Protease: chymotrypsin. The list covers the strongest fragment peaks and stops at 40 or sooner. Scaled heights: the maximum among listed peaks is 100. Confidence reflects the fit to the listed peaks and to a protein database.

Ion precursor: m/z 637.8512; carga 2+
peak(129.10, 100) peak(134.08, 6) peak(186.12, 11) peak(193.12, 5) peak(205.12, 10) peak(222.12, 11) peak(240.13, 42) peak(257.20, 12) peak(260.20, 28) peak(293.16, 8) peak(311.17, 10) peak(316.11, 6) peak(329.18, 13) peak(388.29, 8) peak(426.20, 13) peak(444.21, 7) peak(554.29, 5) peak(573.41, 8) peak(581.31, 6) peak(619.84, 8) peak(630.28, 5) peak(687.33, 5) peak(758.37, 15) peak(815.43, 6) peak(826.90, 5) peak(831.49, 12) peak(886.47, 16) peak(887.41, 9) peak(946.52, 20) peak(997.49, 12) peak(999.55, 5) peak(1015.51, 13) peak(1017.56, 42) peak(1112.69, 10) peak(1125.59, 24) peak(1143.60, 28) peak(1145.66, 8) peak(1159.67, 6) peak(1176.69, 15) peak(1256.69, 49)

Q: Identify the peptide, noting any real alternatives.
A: EKADEEGKKKL, 99%

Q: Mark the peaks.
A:
186.12,int(GK)
240.13,b2-H2O
257.20,int(KK)
260.20,y2
311.17,b3-H2O
316.11,int(ADE)
329.18,b3
388.29,y3
426.20,b4-H2O
444.21,b4
573.41,y5
831.49,y7
887.41,b8
946.52,y8
997.49,b9-H2O
999.55,y9-H2O
1015.51,b9
1017.56,y9
1125.59,b10-H2O
1143.60,b10
1145.66,y10

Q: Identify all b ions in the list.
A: b3, b4, b8, b9 and b10.

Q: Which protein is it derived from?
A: Serine/threonine-protein phosphatase Pgam5, mitochondrial (pgam-5, Q09422), residues 75 to 85.

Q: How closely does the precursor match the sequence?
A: The error is +0.1 ppm, given a calculated m/z of 637.8512.